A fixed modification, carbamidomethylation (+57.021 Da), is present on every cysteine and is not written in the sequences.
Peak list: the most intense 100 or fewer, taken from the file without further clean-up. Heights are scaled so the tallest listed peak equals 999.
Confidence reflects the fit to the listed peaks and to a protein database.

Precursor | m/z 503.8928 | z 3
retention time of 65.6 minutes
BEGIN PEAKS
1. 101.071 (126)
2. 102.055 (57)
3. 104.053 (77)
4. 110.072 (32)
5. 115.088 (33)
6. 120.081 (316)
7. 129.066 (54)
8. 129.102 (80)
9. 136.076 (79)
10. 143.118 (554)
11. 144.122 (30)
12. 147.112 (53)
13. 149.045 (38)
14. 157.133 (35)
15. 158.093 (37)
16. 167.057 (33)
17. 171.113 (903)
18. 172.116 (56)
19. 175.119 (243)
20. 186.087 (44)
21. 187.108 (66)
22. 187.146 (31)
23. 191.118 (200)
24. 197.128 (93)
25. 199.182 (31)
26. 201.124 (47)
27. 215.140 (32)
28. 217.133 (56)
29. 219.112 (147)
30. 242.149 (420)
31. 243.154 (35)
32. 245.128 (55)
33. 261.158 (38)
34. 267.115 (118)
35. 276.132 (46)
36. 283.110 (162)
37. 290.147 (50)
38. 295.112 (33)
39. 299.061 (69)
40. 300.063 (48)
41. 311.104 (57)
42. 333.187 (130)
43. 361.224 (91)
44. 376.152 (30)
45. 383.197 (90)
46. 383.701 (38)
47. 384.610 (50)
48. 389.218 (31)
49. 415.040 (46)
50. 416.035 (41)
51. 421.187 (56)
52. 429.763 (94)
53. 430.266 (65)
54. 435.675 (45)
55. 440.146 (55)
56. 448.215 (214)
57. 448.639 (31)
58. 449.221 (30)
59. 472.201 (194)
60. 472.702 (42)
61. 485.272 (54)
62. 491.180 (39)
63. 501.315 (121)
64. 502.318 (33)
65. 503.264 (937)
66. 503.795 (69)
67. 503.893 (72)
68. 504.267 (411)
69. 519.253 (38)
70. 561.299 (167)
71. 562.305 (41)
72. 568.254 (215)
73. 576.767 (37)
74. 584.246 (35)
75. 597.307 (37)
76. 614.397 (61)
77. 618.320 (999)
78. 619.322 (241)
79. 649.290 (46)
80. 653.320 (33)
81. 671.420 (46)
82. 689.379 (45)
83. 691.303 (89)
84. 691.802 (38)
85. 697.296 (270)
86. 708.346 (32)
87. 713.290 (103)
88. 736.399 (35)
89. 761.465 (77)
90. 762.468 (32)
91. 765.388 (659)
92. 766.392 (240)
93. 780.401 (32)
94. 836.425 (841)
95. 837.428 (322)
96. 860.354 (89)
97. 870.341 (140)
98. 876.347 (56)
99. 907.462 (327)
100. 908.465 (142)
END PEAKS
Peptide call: GANDDQEAGINIVR + a calcium ion in place of two protons (+37.947 Da) (site open)
Confidence: 40%
Precursor neutral mass: 1508.657 Da
Marked peaks: a2 at 101.071, b2 at 129.066, y1-NH3 at 158.093, y1 at 175.119, y4 at 501.315, y4 isotope at 502.318, p+++ at 503.893, y9++ at 519.253, y10-NH3++ at 568.254, y10++ at 576.767, y5 at 614.397, y6 at 671.420, y12++ at 691.303, y12++ isotope at 691.802

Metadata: Enzyme: trypsin. The instrument in this experiment was Orbitrap Exploris 480; ions were fragmented by HCD.